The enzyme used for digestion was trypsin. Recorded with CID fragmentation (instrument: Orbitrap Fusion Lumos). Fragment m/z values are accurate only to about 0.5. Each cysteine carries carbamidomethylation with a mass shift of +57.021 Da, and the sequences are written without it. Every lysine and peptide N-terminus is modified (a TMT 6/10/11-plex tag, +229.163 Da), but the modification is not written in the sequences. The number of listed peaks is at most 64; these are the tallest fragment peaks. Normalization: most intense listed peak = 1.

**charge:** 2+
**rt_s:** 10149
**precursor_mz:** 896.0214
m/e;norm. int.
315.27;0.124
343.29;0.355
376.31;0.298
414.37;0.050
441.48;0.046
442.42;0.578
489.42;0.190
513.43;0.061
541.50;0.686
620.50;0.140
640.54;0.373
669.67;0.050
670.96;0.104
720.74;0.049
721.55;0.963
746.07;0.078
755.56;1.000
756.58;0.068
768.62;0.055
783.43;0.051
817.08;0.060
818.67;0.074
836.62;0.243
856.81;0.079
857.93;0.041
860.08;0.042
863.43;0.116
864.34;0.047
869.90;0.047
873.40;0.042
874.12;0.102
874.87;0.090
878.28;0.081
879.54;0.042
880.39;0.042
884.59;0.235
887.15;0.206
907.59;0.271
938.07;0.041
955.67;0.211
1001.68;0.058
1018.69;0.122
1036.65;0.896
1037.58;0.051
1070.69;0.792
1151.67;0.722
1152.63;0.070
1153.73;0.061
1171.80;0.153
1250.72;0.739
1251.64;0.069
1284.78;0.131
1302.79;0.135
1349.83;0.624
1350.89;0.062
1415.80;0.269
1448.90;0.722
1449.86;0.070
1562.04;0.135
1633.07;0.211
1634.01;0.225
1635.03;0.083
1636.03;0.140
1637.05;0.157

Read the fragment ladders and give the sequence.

The precursor at m/z 896.0214, charge 2+, has a neutral mass of 1790.028 Da.

Take water plus a proton (19.018) as the start and read the y series from the C-terminus:
y1 376.31: +357.29 = K(+229.16)
y2 489.42: +113.11 = L/I
y3 620.50: +131.08 = M
y4 721.55: +101.05 = T
y5 836.62: +115.07 = D
y6 907.59: +70.97 = A
y7 1036.65: +129.06 = E
y8 1151.67: +115.02 = D
y9 1250.72: +99.05 = V
y10 1349.83: +99.11 = V
y11 1448.90: +99.07 = V
Between the last y ion and the whole peptide (MH+): 342.14 = L/I with the terminal +229.16

b ladder (N-terminus first), start = proton (1.007):
b1 343.29: +342.28 = L/I with the terminal +229.16
b2 442.42: +99.13 = V
b3 541.50: +99.08 = V
b4 640.54: +99.04 = V
b5 755.56: +115.02 = D
b6 884.59: +129.03 = E
b7 955.67: +71.08 = A
b8 1070.69: +115.02 = D
b9 1171.80: +101.11 = T
b10 1302.79: +130.99 = M
b11 1415.80: +113.01 = L/I
From the last b ion to the whole peptide (MH+, less water): 357.22 = K(+229.16)

Matched peptide: IVVVDEADTMLK. Calculated mass: 1790.027 Da. The mass differences alone cannot distinguish L from I.

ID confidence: 99%
Ion assignments: [(755.56, "b5"), (721.55, "y4"), (1036.65, "y7"), (1070.69, "b8"), (1250.72, "y9"), (1448.90, "y11"), (1151.67, "y8"), (541.50, "b3"), (1349.83, "y10"), (442.42, "b2"), (640.54, "b4"), (343.29, "b1"), (376.31, "y1"), (907.59, "y6"), (1415.80, "b11"), (836.62, "y5"), (884.59, "b6"), (955.67, "b7"), (887.15, "precursor-H2O++"), (489.42, "y2"), (1171.80, "b9"), (620.50, "y3"), (1302.79, "b10"), (1284.78, "b10-H2O"), (315.27, "a1"), (1018.69, "y7-H2O"), (818.67, "y5-H2O"), (1449.86, "y11 iso1"), (1152.63, "y8 iso1"), (1251.64, "y9 iso1"), (756.58, "b5 iso1"), (1350.89, "y10 iso1"), (513.43, "a3"), (1037.58, "y7 iso1"), (414.37, "a2")]